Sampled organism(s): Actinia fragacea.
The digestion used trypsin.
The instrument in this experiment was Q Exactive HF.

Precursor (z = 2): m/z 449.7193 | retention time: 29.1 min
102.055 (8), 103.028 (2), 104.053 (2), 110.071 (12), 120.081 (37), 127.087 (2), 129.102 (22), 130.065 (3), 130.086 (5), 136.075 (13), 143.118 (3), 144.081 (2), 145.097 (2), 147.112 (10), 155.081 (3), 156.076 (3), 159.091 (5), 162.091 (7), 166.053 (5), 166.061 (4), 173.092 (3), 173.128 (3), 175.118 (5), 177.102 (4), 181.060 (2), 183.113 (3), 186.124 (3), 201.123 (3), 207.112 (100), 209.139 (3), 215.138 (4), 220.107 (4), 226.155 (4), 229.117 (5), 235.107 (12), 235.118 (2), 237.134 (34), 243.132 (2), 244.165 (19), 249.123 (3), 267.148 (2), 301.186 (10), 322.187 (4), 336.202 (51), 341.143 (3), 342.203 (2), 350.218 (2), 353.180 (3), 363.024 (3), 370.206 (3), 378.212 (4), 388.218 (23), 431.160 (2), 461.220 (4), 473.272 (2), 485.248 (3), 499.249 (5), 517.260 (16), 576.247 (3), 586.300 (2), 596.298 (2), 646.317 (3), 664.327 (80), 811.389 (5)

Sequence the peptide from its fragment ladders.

The precursor ion (m/z 449.7193, charge 2+) has a neutral mass of 897.424 Da.

The y ladder begins at 19.018 (water plus a proton) and is read from the C-terminus:
y1 147.112: +128.094 = K
y2 244.165: +97.053 = P
y3 301.186: +57.021 = G
y4 388.218: +87.032 = S
y5 517.260: +129.042 = E
y6 664.327: +147.067 = F
y7 811.389: +147.062 = F
From the last y ion to the intact peptide (MH+): 87.04 = S

SFFESGPK is the matched peptide, and its calculated mass is 897.423 Da.

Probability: 99%
Peak assignments: {"imm E": 102.055, "imm F": 120.081, "int GP-28": 127.087, "y1-18": 129.102, "y1-17": 130.086, "y1": 147.112, "int GP": 155.081, "a2": 207.112, "y2-18": 226.155, "b2": 235.107, "y2": 244.165, "y3": 301.186, "y4-18": 370.206, "y4": 388.218, "y5-18": 499.249, "y5": 517.260, "y6-18": 646.317, "y6": 664.327, "y7": 811.389}